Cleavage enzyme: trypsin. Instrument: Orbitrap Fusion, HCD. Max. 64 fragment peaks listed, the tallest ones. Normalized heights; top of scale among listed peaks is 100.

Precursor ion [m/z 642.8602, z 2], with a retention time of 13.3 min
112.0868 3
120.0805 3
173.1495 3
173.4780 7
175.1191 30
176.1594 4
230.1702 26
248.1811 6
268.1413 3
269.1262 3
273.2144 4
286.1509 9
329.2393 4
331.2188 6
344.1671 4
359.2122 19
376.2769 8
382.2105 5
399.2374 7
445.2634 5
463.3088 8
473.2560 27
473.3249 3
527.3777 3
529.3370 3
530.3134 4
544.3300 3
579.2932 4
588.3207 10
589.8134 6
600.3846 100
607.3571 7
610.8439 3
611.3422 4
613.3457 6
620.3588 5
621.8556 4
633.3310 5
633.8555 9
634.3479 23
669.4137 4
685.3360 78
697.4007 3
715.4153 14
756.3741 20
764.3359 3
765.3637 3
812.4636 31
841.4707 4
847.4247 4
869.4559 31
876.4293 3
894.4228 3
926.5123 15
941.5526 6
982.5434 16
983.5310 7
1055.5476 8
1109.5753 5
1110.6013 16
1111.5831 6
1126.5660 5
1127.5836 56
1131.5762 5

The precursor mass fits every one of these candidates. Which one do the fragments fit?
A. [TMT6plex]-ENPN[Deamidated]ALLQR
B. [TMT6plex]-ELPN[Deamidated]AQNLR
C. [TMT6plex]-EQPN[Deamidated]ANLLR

A

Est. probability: 99%
What each peak is:
600.38 y5
685.34 b4
812.46 y7
869.46 b6
175.12 y1
473.26 b2
230.17 intact tag
634.35 p-NH3++
756.37 b5
359.21 b1
982.54 b7
1110.60 b8
926.51 y8
715.42 y6
633.86 p-H2O++
286.15 y2-NH3
399.24 y3-NH3
331.22 a1
445.26 a2
112.09 immonium R-NH3